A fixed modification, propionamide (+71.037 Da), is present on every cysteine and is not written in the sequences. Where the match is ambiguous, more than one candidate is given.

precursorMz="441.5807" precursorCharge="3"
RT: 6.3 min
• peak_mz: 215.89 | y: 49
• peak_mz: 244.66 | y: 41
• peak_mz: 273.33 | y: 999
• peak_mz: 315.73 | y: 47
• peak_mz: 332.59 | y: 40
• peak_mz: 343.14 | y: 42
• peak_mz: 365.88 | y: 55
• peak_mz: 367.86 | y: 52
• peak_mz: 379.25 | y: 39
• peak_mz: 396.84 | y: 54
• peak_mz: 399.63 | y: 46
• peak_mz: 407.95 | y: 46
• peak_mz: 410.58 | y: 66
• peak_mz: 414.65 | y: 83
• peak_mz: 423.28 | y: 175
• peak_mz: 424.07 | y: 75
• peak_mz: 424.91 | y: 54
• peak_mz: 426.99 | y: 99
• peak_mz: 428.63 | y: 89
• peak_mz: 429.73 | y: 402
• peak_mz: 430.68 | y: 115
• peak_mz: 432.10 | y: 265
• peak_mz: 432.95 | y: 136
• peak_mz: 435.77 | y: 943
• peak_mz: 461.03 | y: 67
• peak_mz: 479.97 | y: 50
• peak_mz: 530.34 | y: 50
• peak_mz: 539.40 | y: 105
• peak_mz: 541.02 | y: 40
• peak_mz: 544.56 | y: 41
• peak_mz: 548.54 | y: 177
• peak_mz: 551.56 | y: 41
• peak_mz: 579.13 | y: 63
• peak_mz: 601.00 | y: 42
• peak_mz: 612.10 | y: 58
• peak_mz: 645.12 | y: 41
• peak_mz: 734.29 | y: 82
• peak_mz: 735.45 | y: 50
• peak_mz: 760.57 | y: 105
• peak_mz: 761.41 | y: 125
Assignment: QVHLKGDDRVR
How sure: confident
Mods: none
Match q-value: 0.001
Source protein: Gamma-glutamyl phosphate reductase (proA, A0A4P9CDB7)
Stretches of unproven order: Q1-V2, K5-D7, D8-R11
Marked peaks:
273.33	y4²⁺
423.28	y7²⁺ +KGD
479.97	y8²⁺ +L
548.54	y9²⁺ +H
539.40	y9-H2O²⁺
761.41	b7-NH3
435.77	precursor-H2O³⁺

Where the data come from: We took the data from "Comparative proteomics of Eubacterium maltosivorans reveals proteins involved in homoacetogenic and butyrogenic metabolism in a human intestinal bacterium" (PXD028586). Sample organism: Eubacterium maltosivorans. Experimental condition: material: cells; time: late exponential phase. The protein sample was treated with trypsin for digestion. Spectra from LTQ Orbitrap, fragmentation method CID. The fragment scans are low resolution (about ±0.5 m/z).